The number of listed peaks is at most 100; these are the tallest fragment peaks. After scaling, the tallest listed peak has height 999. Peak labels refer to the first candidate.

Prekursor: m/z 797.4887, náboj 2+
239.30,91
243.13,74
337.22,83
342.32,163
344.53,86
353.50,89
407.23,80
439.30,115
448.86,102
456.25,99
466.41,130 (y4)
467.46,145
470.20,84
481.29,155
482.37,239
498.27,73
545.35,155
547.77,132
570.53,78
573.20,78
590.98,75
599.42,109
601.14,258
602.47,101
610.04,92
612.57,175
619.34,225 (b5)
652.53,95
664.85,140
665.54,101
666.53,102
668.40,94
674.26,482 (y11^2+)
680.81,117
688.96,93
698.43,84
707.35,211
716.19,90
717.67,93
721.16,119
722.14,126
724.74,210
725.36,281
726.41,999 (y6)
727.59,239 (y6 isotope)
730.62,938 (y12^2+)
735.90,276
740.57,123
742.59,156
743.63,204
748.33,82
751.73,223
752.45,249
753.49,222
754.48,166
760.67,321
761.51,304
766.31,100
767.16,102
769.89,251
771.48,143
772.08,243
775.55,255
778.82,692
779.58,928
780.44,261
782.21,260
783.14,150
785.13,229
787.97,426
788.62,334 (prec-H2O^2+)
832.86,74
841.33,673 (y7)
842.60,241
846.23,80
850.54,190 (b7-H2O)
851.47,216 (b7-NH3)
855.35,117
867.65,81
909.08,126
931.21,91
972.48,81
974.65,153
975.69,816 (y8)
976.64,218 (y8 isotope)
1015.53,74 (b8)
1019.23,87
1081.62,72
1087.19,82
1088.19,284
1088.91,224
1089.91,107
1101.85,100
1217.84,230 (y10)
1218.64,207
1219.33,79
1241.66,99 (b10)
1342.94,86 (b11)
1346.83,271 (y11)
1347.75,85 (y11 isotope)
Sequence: K[Label:13C(6)]IEEIK[Label:13C(6)]DFLLTAR[Label:13C(6)] 99%
Modified residues: a heavy SILAC label on K1, a heavy SILAC label on K6 and a heavy SILAC label on R13 | Molecular formula: C54[13C]18H122N18O21 | Precursor error: -0.5 ppm | Share of listed intensity explained: 32% | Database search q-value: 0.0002 | Source protein: Large ribosomal subunit protein eL38 (Rpl38, Q9JJI8) | Taxon: Mus musculus | Measured neutral mass: 1592.963 Da

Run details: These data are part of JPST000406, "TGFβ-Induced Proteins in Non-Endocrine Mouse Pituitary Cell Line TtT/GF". Origin (species): Mus musculus. Sample details: strain: TtT/GF; material: cultured cells; silac mix: vehicle (light) and SB431542 TGFβ receptor I inhibitor (heavy); fraction: fraction 11. Proteins were subjected to digestion with trypsin. Spectrometer: LTQ Orbitrap. Low-resolution MS/MS; allow 0.5 m/z on fragment masses.